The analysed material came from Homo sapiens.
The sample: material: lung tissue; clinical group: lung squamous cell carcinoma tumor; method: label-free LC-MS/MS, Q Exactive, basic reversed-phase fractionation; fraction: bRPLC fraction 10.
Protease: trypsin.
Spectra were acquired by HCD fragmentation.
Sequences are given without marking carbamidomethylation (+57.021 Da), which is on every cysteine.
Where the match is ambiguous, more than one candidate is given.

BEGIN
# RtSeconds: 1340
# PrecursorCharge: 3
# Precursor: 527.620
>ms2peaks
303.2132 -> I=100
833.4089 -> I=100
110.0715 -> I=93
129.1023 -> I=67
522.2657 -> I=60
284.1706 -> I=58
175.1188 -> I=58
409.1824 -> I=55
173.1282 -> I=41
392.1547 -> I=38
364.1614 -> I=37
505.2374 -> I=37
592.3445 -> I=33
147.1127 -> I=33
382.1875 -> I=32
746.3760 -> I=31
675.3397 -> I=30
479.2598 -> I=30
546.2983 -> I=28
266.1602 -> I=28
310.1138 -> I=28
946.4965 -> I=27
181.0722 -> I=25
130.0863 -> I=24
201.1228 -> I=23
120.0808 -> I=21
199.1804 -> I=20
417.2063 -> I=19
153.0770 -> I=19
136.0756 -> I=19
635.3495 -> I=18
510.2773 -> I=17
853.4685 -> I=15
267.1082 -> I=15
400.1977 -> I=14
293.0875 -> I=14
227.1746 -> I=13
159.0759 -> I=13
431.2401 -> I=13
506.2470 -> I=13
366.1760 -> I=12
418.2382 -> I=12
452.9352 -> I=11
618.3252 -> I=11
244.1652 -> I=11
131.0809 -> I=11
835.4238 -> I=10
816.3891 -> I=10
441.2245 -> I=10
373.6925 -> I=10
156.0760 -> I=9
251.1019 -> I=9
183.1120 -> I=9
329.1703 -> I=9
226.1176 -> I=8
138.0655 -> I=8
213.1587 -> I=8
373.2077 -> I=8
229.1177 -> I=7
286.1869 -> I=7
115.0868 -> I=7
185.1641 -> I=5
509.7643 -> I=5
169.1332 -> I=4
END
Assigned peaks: 110.0715: immonium H | 131.0809: internal SA-CO | 153.0770: a1 | 159.0759: internal SA | 173.1282: internal IS-CO | 175.1188: y1 | 181.0722: b1 | 183.1120: internal IS-H2O | 185.1641: internal VL-CO | 199.1804: internal LL-CO | 201.1228: internal IS | 213.1587: internal VL | 227.1746: internal LL | 229.1177: internal EV | 286.1869: y2-NH3 | 303.2132: y2 | 310.1138: b2 | 329.1703: y5-H2O²⁺ | 373.6925: y6²⁺ | 409.1824: b3 | 417.2063: y7²⁺ | 418.2382: y3 | 522.2657: b4 | 546.2983: y4 | 635.3495: b5 | 675.3397: y5 | 746.3760: y6 | 816.3891: y7-NH3 | 833.4089: y7 | 946.4965: y8
Leading candidate: (carb)-HEVLLISAEQDKR, probability 99%
Chemical formula: C67H113N21O23
Calculated monoisotopic mass: 1579.8318 Da
Protein match: Vigilin (HDLBP, Q00341)
Protein's organism: Homo sapiens
Stretches of unproven order: none